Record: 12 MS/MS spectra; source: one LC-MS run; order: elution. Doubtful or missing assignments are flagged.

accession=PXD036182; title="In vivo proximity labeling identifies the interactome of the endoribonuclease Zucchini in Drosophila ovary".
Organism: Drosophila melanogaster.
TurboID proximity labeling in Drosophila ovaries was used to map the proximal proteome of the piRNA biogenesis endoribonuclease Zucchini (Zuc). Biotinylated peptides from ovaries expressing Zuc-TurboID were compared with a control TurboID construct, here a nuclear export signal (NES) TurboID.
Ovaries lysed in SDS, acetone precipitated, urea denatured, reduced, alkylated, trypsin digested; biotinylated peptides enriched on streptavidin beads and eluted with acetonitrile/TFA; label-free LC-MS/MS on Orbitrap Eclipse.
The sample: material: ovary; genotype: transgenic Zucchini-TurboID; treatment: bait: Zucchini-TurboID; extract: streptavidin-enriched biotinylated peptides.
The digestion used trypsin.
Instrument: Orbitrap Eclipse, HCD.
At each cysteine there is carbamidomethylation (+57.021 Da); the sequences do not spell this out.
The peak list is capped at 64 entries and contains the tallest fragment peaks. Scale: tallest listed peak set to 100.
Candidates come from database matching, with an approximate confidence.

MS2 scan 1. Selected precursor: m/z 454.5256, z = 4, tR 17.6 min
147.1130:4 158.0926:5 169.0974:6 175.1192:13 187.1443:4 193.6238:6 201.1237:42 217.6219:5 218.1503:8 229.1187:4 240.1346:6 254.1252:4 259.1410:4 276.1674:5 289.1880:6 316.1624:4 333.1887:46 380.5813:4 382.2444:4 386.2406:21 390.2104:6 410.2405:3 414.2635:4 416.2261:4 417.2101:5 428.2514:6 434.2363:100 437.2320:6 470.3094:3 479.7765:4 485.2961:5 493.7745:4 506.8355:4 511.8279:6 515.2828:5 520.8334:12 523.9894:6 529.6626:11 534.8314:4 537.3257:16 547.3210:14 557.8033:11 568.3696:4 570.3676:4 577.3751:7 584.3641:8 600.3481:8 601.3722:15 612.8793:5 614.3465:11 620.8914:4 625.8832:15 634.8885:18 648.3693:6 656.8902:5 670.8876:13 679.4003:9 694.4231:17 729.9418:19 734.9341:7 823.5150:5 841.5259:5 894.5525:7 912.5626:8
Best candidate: DIKASVKARVVTITGTR
Confidence: 0.99
Mods: none; Organism: Drosophila melanogaster; Order not fixed by the main ion series: D1-I2, A8-R9
Matched peaks: 158.09 y(1)-NH3+ | 175.12 y(1)+ | 201.12 a(2)+ | 217.62 y(4)++ | 229.12 b(2)+ | 259.14 y(2)-NH3+ | 276.17 y(2)+ | 316.16 y(3)-NH3+ | 333.19 y(3)+ | 386.24 internal KASV | 410.24 b(4)-H2O+ | 416.23 y(4)-H2O+ | 417.21 y(4)-NH3+ | 428.25 b(4)+ | 434.24 y(4)+ | 485.30 b(9)++ | 515.28 b(5)+ | 529.66 y(15)+++ | 534.83 b(10)++ | 537.33 y(10)++ | 547.32 y(5)+ | 584.36 b(11)++ | 601.37 y(11)++ | 614.35 b(6)+ | 625.88 b(12)-H2O++ | 634.89 b(12)++ | 648.37 y(6)+ | 694.42 y(13)++ | 729.94 y(14)++ | 841.53 y(16)-H2O++

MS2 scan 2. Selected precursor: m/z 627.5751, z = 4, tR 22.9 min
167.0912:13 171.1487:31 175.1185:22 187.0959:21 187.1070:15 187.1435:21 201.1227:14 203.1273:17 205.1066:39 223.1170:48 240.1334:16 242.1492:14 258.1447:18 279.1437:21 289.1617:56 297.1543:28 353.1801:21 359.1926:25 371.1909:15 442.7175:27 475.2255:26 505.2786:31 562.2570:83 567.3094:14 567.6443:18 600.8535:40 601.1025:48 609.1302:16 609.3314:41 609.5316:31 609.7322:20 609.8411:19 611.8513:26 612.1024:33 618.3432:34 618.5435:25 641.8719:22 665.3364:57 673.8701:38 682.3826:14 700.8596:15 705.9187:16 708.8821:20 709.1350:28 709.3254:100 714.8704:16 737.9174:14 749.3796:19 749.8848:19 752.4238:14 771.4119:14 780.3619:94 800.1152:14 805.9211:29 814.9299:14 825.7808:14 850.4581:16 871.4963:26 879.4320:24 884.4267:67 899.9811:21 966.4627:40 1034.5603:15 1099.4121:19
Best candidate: TTRRFEGHTKDVLSVAFSADNR
Confidence: 0.90
Mods: none; Organism: Drosophila melanogaster; Order not fixed by the main ion series: T1-D11, A19-D20
Matched peaks: 175.12 y(1)+ | 240.13 internal SVA-H2O | 258.14 internal SVA | 289.16 y(2)+ | 475.23 y(4)+ | 562.26 y(5)+ | 665.34 b(11)++ | 709.33 y(6)+ | 714.87 b(12)++ | 771.41 b(13)++ | 780.36 y(7)+ | 805.92 b(14)-H2O++ | 814.93 b(14)++ | 879.43 y(8)+ | 899.98 b(16)++ | 966.46 y(9)+

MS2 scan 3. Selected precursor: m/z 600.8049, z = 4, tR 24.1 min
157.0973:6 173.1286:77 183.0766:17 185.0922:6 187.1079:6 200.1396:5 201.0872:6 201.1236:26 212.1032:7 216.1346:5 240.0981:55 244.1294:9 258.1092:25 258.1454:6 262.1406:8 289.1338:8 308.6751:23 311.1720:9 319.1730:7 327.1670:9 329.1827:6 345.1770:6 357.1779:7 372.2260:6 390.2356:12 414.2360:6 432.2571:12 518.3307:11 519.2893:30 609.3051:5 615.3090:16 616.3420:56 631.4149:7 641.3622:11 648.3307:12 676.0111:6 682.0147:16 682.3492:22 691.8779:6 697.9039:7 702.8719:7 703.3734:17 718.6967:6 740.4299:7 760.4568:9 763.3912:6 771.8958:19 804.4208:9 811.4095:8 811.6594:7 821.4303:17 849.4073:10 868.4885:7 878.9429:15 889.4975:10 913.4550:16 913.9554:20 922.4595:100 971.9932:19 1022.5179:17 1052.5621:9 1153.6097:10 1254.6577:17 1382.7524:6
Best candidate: [Acetyl]-ASGVTVSDVCKTTYEEIKKDK
Confidence: 0.99
Mods: acetylation on the N-terminus; Organism: Drosophila melanogaster; Order not fixed by the main ion series: A1-S2, D20-K21
Matched peaks: 157.10 internal GV | 173.13 internal VT-CO | 183.08 b(2)-H2O+ | 187.11 y(3)-NH3++ | 201.09 b(2)+ | 201.12 internal VT | 240.10 b(3)-H2O+ | 244.13 y(2)-H2O+ | 258.11 b(3)+ | 258.15 internal GVT | 262.14 y(2)+ | 289.13 internal CK | 329.18 a(4)+ | 345.18 internal SGVT | 357.18 b(4)+ | 372.23 y(3)-H2O+ | 390.24 y(3)+ | 518.33 y(4)+ | 615.31 y(15)+++ | 631.41 y(5)+ | 648.33 y(16)+++ | 682.01 y(17)+++ | 682.35 y(17)+++ iso1 | 691.88 y(11)++ | 760.46 y(6)+ | 771.90 y(12)++ | 821.43 y(13)++ | 878.94 y(14)++ | 889.50 y(7)+ | 913.46 y(15)-H2O++ | 913.96 y(15)-H2O++ iso1 | 922.46 y(15)++ | 971.99 y(16)++ | 1022.52 y(17)++ | 1052.56 y(8)+ | 1153.61 y(9)+ | 1254.66 y(10)+ | 1382.75 y(11)+
Looks chimeric with: VAKDVQVQVAKIDVTTSPSLSGR (4+), giving 319.17 y(3)+ | 414.24 b(4)+ | 432.26 y(4)+ | 519.29 y(5)+ | 616.34 y(6)+ | 641.36 b(6)+ | 703.37 y(7)+ | 740.43 b(7)+ | 804.42 y(8)+ | 868.49 b(8)+

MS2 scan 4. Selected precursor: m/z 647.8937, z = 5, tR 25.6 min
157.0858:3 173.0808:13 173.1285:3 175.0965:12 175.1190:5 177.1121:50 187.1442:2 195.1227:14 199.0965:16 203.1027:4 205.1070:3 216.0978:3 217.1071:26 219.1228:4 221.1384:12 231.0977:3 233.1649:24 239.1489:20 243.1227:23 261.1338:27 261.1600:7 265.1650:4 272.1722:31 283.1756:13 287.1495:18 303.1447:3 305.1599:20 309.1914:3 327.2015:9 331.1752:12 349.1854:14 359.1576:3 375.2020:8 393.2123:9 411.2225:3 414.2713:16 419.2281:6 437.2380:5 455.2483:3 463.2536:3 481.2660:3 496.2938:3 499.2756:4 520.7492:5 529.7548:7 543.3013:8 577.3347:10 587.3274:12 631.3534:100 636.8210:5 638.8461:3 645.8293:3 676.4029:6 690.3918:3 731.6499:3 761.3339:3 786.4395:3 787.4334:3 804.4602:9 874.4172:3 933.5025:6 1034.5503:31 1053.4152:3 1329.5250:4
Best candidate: SAHEQHAITTLTNACFESSNMMVKCDPR
Confidence: 0.60
Other possibilities: something unlisted, 0.40
Matched peaks: 175.12 y(1)+ | 272.17 y(2)+ | 529.75 b(10)-H2O++ | 636.82 b(12)-H2O++ | 645.83 b(12)++ | 761.33 b(7)+ | 874.42 b(8)+

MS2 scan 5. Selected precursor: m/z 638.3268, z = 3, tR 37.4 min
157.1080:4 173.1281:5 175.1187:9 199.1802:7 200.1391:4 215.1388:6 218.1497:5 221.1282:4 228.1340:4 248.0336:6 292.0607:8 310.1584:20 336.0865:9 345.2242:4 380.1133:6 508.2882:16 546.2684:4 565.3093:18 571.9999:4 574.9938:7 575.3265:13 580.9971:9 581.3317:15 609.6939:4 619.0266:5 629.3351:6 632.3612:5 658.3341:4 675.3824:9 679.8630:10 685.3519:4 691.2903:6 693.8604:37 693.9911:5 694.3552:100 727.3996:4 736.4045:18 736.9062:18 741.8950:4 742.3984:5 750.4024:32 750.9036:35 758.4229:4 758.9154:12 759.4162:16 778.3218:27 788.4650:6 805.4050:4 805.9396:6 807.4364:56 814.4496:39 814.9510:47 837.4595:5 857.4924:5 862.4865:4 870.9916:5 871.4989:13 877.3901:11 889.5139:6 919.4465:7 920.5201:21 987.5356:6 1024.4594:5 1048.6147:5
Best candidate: FGTKGLAITFVSDENDAK
Confidence: 0.90
Mods: none; Organism: Drosophila melanogaster; Order not fixed by the main ion series: F1-A7, D13-D16, A17-K18
Matched peaks: 200.14 y(2)-H2O+ | 218.15 y(2)+ | 675.38 b(7)+ | 691.29 y(6)+ | 778.32 y(7)+ | 788.47 b(8)+ | 871.50 b(9)-H2O+ | 877.39 y(8)+ | 889.51 b(9)+ | 1024.46 y(9)+
Looks chimeric with: RPYEKARLDQELKIIGEYGLR (4+), giving 175.12 y(1)+ | 345.22 y(3)+ | 508.29 y(4)+ | 546.27 b(4)+ | 694.36 y(6)+ | 807.44 y(7)+ | 920.52 y(8)+ | 1048.61 y(9)+

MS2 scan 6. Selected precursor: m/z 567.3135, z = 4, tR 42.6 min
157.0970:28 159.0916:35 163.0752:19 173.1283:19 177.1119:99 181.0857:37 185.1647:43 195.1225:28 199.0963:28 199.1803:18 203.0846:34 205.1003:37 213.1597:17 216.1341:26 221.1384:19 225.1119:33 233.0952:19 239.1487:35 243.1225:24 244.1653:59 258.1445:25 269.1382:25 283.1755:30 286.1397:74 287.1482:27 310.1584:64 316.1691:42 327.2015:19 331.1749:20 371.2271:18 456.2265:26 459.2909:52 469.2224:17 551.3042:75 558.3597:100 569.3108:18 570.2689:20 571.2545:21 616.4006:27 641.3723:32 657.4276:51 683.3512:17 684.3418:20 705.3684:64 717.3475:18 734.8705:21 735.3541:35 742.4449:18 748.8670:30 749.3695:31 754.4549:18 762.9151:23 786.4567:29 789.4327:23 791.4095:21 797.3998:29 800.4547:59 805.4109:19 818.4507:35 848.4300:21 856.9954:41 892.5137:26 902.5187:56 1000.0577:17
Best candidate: ANENYVKRVMSGFLVVSKPK
Confidence: 0.90
Mods: none; Organism: Drosophila melanogaster; Order not fixed by the main ion series: A1-F13, S17-K18, P19-K20
Matched peaks: 244.17 y(2)+ | 459.29 y(4)+ | 558.36 y(5)+ | 657.43 y(6)+ | 748.87 b(13)++ | 749.37 b(13)++ iso1 | 805.41 b(14)++

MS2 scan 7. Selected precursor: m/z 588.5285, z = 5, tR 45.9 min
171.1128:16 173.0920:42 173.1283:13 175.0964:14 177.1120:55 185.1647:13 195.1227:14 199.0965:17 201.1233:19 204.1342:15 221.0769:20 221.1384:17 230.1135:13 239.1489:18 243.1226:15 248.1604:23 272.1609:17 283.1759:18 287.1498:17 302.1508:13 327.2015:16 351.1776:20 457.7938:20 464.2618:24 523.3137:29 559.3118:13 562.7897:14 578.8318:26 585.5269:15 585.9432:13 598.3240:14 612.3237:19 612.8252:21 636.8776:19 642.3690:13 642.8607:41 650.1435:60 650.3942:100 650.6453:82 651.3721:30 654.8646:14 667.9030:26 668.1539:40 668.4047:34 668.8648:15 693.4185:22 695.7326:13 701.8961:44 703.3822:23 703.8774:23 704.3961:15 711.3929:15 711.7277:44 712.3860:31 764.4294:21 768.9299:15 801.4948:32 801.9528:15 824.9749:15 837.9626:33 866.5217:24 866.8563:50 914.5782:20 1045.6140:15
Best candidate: GGVHITTNKSEVLSLTQQMIGNRLITK
Confidence: 0.90
Mods: none; Organism: Drosophila melanogaster; Order not fixed by the main ion series: G1-H4, T6-E11, G21-I25, T26-K27
Matched peaks: 248.16 y(2)+ | 302.15 internal MIG | 351.18 b(4)+ | 457.79 y(8)++ | 464.26 b(5)+ | 523.31 y(9)++ | 562.79 b(11)++ | 578.83 y(10)-NH3++ | 612.32 b(12)++ | 612.83 b(12)++ iso1 | 642.37 y(11)-H2O++ | 642.86 y(11)-NH3++ | 651.37 y(11)++ | 668.86 b(13)++ | 701.90 y(12)++ | 703.38 b(14)-H2O++ | 703.88 b(14)-H2O++ iso1 | 712.39 b(14)++ | 768.93 b(15)++ | 801.49 y(7)+ | 801.95 y(14)++ | 914.58 y(8)+ | 1045.61 y(9)+

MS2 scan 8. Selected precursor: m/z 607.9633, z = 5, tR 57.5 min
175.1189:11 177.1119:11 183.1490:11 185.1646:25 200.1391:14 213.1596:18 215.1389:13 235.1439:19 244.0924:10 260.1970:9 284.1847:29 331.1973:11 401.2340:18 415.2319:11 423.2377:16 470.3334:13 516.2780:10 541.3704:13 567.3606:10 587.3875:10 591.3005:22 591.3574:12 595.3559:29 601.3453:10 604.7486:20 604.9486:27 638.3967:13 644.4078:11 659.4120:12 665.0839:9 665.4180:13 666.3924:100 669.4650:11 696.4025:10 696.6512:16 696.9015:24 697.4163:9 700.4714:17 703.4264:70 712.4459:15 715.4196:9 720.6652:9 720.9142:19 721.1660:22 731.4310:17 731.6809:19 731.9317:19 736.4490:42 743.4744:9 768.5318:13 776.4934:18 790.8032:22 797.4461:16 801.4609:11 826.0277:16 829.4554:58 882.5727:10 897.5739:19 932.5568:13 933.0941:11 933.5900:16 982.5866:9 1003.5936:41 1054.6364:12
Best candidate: LDRPIAYVDQTLVKGIDKLEVKAPIIK
Confidence: 0.99
Mods: none; Organism: Drosophila melanogaster; Order not fixed by the main ion series: L1-I5, G15-L19, P24-I25, I26-K27
Matched peaks: 185.16 internal LV-CO | 200.14 internal KA | 213.16 internal LV | 215.14 internal TL | 244.09 internal DQ | 260.20 y(2)+ | 415.23 b(7)++ | 470.33 y(4)+ | 541.37 y(5)+ | 567.36 a(5)+ | 595.36 b(5)+ | 638.40 a(6)+ | 665.08 y(18)+++ | 665.42 y(18)+++ iso1 | 666.39 b(6)+ | 669.47 y(6)+ | 703.43 y(19)+++ | 712.45 y(13)++ | 736.45 y(20)+++ | 768.53 y(7)+ | 776.49 y(14)++ | 790.80 y(21)+++ | 801.46 a(7)+ | 826.03 y(15)++ | 829.46 b(7)+ | 882.57 y(16)++ | 897.57 y(8)+ | 933.09 y(17)++ | 933.59 y(17)++ iso1 | 1054.64 y(19)++

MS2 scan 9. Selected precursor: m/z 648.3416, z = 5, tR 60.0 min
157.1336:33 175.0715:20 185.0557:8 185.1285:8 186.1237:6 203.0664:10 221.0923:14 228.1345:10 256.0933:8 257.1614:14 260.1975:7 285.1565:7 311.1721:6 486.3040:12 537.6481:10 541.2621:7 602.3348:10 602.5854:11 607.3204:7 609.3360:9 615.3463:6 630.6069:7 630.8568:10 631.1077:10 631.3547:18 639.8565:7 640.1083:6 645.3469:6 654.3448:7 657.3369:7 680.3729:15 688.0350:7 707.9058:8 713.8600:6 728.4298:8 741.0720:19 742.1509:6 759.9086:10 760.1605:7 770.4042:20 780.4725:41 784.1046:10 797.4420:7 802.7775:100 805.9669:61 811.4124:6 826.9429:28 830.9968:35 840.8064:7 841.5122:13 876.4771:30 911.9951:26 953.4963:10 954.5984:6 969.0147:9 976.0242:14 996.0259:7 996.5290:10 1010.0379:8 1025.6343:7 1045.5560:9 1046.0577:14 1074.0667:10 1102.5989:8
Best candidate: DSAECLRLLTQQAVLLQRKMNDIYSSGK
Confidence: 0.90
Mods: only the fixed ones; Organism: Drosophila melanogaster; Order not fixed by the main ion series: D1-S2, A3-R7, L8-Q11, Q17-D22, Y24-K28
Matched peaks: 175.07 a(2)+ | 185.06 b(2)-H2O+ | 186.12 y(2)-H2O+ | 203.07 b(2)+ | 256.09 b(3)-H2O+ | 541.26 y(5)+ | 654.34 y(6)+ | 713.86 y(12)++ | 770.40 y(13)++ | 802.78 y(21)+++ | 826.94 y(14)++ | 876.48 y(15)++ | 912.00 y(16)++ | 976.02 y(17)++

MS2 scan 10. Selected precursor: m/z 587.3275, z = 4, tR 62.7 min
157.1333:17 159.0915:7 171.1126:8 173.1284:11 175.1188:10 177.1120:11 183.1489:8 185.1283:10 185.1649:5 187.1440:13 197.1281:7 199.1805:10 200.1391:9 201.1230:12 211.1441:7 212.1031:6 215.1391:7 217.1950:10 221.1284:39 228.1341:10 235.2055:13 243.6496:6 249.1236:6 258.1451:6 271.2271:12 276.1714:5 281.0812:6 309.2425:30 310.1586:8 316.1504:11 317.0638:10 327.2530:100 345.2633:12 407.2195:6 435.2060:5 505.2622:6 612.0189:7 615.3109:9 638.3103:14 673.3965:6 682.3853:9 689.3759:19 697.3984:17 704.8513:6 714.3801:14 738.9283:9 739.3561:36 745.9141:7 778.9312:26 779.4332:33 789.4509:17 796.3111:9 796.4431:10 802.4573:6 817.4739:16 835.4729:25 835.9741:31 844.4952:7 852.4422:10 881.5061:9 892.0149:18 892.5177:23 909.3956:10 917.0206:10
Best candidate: TFSDILLYIQRTKQLYSTR
Confidence: 0.90
Mods: none; Organism: Drosophila melanogaster; Order not fixed by the main ion series: T1-F2, S3-I5, I9-T18
Matched peaks: 175.12 y(1)+ | 221.13 a(2)+ | 249.12 b(2)+ | 697.40 y(11)++ | 778.93 y(12)++ | 779.43 y(12)++ iso1 | 835.47 y(13)++ | 835.97 y(13)++ iso1 | 892.01 y(14)++ | 892.52 y(14)++ iso1

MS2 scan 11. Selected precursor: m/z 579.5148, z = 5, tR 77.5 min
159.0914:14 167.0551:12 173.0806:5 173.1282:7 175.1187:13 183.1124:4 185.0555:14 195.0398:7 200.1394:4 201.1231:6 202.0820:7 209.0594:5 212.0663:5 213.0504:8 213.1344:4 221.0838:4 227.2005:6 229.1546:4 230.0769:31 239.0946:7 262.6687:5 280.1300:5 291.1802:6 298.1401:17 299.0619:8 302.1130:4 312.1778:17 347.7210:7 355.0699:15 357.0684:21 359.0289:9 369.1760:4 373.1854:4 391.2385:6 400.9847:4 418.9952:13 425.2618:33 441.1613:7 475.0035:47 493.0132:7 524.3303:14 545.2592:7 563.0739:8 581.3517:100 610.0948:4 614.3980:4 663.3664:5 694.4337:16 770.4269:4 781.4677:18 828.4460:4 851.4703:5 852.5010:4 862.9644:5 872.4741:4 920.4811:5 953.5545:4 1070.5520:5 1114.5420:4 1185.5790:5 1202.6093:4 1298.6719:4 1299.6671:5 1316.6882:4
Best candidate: DNLDWLARATNWAKLTATASLGVIHR
Confidence: 0.90
Mods: none; Organism: Drosophila melanogaster; Order not fixed by the main ion series: D1-N2, L3-A17
Matched peaks: 159.09 imm. W | 173.13 internal SL-CO | 175.12 y(1)+ | 183.11 internal SL-H2O | 200.14 internal AK | 201.12 internal SL | 202.08 a(2)+ | 212.07 b(2)-H2O+ | 213.05 b(2)-NH3+ | 213.13 y(3)++ | 230.08 b(2)+ | 262.67 y(4)++ | 291.18 y(5)++ | 302.11 internal DW | 312.18 y(2)+ | 347.72 y(6)++ | 391.24 y(7)++ | 425.26 y(3)+ | 441.16 b(4)-NH3+ | 524.33 y(4)+ | 581.35 y(5)+ | 694.43 y(6)+ | 781.47 y(7)+ | 852.50 y(8)+ | 953.55 y(9)+

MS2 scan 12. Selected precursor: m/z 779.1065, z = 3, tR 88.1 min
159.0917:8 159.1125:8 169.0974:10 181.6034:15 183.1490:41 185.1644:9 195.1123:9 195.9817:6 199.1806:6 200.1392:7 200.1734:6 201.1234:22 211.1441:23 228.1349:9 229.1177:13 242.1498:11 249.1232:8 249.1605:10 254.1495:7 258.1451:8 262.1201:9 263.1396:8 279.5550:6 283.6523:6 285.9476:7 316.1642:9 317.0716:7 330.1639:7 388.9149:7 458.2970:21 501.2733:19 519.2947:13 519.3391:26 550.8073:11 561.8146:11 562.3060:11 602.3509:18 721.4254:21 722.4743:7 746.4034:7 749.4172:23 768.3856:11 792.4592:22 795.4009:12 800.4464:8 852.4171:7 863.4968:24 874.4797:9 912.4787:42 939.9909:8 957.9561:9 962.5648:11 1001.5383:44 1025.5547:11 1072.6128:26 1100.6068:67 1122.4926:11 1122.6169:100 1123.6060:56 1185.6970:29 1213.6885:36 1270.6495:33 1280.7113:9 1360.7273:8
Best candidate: FWRPLIMGVIPIYFGSPTIK
Confidence: 0.90
Mods: none; Organism: Drosophila melanogaster; Order not fixed by the main ion series: F1-G8, P11-I12, G15-S16, P17-K20
Matched peaks: 159.09 imm. W | 458.30 y(4)+ | 501.27 b(8)++ | 550.81 b(9)++ | 561.81 y(10)++ | 602.35 y(6)+ | 749.42 y(7)+ | 912.48 y(8)+ | 1001.54 b(8)+ | 1072.61 a(9)+ | 1100.61 b(9)+ | 1122.62 y(10)+ | 1185.70 a(10)+ | 1213.69 b(10)+